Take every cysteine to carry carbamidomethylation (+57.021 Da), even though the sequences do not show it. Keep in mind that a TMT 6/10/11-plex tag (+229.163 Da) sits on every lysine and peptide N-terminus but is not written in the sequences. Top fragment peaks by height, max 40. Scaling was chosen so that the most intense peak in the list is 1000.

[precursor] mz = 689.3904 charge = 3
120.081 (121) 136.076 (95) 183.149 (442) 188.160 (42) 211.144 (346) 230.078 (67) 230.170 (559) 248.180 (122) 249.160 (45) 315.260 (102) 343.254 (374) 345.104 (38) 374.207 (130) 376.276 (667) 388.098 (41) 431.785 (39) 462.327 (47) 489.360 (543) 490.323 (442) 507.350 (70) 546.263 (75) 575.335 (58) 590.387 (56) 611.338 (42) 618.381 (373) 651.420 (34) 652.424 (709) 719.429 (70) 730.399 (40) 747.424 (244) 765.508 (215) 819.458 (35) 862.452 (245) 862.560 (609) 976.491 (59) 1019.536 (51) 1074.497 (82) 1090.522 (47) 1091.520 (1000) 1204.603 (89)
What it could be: {"LFQEDNDIPLYLK": "near certain, 99%"}
Molecular formula: C91[13C]8H154N18[15N]2O27 | Calculated monoisotopic mass: 2065.1501 Da | Precursor error: -0.4 ppm | Matched intensity: 92% | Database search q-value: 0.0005 | Species: Homo sapiens | Observed mass: 2065.149 Da | Order not shown by the fragments: none
Fragment annotation:
imm F: 120.081
imm Y: 136.076
int(IP-CO): 183.149
int(IP): 211.144
int(DN): 230.078
whole tag: 230.170
a1: 315.260
b1: 343.254
int(DND): 345.104
int(PLY): 374.207
y1: 376.276
y5++: 431.785
a2: 462.327
y2: 489.360
b2: 490.323
a3: 590.387
b3: 618.381
y3: 652.424
a4: 719.429
b4-NH3: 730.399
b4: 747.424
y4: 765.508
b5: 862.452
y5: 862.560
b6: 976.491
b7-NH3: 1074.497
b7: 1091.520
b8: 1204.603

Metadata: The biological material was derived from Homo sapiens. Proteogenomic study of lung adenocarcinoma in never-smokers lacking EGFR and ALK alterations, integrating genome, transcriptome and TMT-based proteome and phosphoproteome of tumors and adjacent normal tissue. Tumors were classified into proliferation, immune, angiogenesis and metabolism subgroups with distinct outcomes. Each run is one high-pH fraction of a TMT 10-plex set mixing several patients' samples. Sample conditions: material: lung tissue; clinical group: never-smoker lung adenocarcinoma without EGFR or ALK alteration; extract: tryptic peptides, high-pH reversed-phase fraction, global proteome; fraction: 2. Protease used: trypsin. Instrument and fragmentation method: Q Exactive, HCD.